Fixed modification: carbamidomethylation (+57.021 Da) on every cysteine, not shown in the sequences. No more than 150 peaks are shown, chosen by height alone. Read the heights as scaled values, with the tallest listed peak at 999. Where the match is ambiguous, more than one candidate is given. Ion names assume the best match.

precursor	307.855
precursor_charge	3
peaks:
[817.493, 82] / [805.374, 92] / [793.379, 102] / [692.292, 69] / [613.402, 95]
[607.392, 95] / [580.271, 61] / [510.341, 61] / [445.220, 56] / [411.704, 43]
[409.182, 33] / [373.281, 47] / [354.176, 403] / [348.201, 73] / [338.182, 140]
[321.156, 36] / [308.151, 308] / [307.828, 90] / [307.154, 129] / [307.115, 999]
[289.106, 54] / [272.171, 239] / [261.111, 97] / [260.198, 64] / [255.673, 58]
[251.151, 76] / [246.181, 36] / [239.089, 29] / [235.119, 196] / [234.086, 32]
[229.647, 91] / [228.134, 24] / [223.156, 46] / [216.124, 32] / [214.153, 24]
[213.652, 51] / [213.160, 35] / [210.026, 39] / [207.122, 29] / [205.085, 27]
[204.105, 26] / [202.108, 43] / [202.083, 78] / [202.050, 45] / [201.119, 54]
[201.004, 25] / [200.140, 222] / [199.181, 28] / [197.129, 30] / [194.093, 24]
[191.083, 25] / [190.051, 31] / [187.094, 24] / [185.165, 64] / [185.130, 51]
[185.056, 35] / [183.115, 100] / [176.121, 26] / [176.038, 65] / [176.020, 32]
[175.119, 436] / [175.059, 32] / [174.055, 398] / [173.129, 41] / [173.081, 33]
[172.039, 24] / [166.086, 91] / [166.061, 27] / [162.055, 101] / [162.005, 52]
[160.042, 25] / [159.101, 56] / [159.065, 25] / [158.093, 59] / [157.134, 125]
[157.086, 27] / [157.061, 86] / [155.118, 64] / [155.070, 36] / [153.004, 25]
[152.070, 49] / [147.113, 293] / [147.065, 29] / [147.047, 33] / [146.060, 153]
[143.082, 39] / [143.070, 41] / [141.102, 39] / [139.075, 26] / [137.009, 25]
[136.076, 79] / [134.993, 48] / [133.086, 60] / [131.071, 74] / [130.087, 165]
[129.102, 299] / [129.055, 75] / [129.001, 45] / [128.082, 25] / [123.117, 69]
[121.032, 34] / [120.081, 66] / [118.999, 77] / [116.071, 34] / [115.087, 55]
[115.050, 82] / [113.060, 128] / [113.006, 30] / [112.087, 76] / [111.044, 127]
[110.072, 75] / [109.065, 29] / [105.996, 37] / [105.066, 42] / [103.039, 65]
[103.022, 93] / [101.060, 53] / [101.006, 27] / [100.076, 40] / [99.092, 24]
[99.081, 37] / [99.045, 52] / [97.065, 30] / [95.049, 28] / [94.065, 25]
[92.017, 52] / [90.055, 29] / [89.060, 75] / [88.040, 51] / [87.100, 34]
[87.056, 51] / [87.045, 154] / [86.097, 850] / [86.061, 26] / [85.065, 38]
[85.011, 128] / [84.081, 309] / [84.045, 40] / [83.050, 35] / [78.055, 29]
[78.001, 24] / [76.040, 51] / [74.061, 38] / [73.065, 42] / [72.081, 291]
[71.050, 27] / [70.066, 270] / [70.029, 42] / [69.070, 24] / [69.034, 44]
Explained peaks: y1 at 147.11, y1++ at 74.06, y2 at 260.20, y3 at 373.28, y4 at 510.34, y4++ at 255.67, y5 at 607.39, b2 at 202.08, y1-H2O at 129.10, y1-NH3 at 130.09, y7-NH3 at 817.49, b2-NH3 at 185.06, int. LPH at 348.20, imm P at 70.07, imm K-NH3 at 84.08, imm L/I at 86.10, imm N at 87.06, imm H at 110.07, imm L/I 13C at 87.10
Likeliest peptide: SNLPHILK - probable, 90%
PTMs: none
Elemental formula: C42H72N12O11
Monoisotopic mass: 920.5444 Da
Share of listed intensity explained: 23%
Bond coverage: 6 of 7
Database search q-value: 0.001
Taxon: Saccharomyces cerevisiae
Cleavage: one end was not made by the enzyme

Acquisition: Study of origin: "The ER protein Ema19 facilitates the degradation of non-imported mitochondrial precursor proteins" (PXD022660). The study's record names Chlamydomonas reinhardtii and Saccharomyces cerevisiae. Recorded for this sample: material: cell lysate; medium: full medium with 2% glucose; extract: GFP-Trap co-immunoprecipitation, on-bead tryptic digest. Cleavage enzyme: trypsin. Mass spectrometer used: Q Exactive HF. Where isotope peaks gave a fragment's charge, it was converted to its singly charged m/z.